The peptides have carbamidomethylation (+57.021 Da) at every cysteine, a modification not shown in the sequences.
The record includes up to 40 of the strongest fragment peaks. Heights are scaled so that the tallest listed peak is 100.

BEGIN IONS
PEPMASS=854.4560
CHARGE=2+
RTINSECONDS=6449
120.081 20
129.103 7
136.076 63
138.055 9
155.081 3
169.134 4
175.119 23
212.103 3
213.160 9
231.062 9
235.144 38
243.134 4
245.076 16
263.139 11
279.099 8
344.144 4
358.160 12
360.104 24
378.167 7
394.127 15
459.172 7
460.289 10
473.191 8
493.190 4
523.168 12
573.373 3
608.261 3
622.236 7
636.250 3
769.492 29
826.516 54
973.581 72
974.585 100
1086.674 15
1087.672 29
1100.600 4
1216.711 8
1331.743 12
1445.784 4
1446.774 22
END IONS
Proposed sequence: VYDDEIFGPVLSVVR (confidence 99%)
PTMs: none | Theoretical neutral mass: 1706.8879 Da | Mass error: +5.6 ppm | Bonds covered: 10 of 14 | Neutral mass: 1706.897 Da
Annotated peaks: 973.581 -> y9, 136.076 -> immonium Y, 826.516 -> y8, 235.144 -> a2, 769.492 -> y7, 360.104 -> internal-DDE, 175.119 -> y1, 120.081 -> immonium F, 245.076 -> internal-DE, 1086.674 -> y10, 394.127 -> internal-YDD, 358.160 -> internal-DEI, 523.168 -> internal-YDDE, 263.139 -> b2, 460.289 -> y4, 231.062 -> internal-DD, 213.160 -> internal-VL, 473.191 -> internal-DDEI, 279.099 -> internal-YD, 622.236 -> b5, 378.167 -> b3, 493.190 -> b4, 243.134 -> internal-EI, 573.373 -> y5, 155.081 -> internal-GP

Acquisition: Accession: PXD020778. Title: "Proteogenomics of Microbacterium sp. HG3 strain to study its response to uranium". Sample organism: Microbacterium sp. Sample details: strain: HG3. The proteins were cleaved with trypsin. The data come from Q Exactive HF.